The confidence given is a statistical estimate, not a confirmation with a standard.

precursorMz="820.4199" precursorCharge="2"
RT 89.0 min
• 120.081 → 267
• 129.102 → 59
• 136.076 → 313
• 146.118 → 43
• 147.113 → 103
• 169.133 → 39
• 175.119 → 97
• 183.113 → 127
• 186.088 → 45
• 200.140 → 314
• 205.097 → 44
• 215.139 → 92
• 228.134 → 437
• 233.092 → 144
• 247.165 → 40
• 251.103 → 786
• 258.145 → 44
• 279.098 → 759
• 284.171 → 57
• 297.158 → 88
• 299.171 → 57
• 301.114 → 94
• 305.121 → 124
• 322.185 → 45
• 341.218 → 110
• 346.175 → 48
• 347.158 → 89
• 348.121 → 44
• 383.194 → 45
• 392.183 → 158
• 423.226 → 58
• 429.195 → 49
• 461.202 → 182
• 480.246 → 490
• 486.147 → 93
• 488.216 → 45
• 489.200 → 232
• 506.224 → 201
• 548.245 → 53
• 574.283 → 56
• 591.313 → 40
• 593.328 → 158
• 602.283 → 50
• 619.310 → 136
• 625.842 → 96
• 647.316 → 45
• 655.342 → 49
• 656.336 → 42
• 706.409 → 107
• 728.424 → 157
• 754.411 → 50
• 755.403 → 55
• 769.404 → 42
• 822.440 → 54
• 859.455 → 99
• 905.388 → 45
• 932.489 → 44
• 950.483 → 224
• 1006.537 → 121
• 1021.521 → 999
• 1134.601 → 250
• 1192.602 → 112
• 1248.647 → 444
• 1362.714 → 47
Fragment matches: 120.081 immonium F; 129.102 y1-H2O; 136.076 immonium Y; 147.113 y1; 200.140 int IN-CO; 205.097 int GF; 228.134 int IN; 251.103 a2; 258.145 y2-H2O; 279.098 b2; 299.171 int NIA; 341.218 int INI; 392.183 b3; 423.226 y3; 429.195 int IAED; 480.246 y4; 488.216 b4-H2O; 489.200 b4-NH3; 506.224 b4; 591.313 a5; 593.328 y5; 602.283 b5-NH3; 619.310 b5; 706.409 y6; 950.483 y8; 1021.521 y9; 1134.601 y10; 1248.647 y11
Likeliest peptide: N(+0.98)YINIAEDLIGFEK
Certainty: probable
Precursor error: +6.8 ppm; Bond coverage: 10 of 13; Species: Psylliodes chrysocephalus; Order not fixed by the main ion series: N1-Y2, E7-D8, F12-E13

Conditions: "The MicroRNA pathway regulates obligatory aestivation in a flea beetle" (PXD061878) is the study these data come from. Organism of origin: Psylliodes chrysocephalus. Recorded for this sample: material: whole body, adult females (pool of 4). Protein digestion was performed with trypsin. The measurements used Q Exactive as the mass spectrometer and HCD for fragmentation.